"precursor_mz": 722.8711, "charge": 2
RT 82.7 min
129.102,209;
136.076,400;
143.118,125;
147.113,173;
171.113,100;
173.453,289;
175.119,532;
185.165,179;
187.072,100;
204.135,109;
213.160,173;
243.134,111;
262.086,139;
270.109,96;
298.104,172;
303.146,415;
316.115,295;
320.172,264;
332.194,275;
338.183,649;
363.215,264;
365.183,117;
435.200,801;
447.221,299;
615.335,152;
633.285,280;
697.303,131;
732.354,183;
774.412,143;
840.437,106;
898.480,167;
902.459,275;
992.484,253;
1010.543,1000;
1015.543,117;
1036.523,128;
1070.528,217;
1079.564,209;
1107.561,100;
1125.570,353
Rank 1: YRN(deam)GIFNQYLR (confidence 70%)
Measured neutral mass: 1443.728 Da
Annotation: 175.12 y1; 840.44 y6; 1010.54 y8; 1125.57 y9; 320.17 b2; 435.20 b3; 303.15 b2-NH3; 136.08 immonium Y

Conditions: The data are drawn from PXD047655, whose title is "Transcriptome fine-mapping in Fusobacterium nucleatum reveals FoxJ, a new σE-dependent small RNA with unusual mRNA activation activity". The sample was sourced from Fusobacterium nucleatum subsp. nucleatum ATCC 23726. Recorded for this sample: strain: ATCC 23726; material: cells; genome: NZ_CP028109.1. Protein digestion was performed with trypsin. The instrument was Orbitrap Fusion, and the fragmentation method was HCD.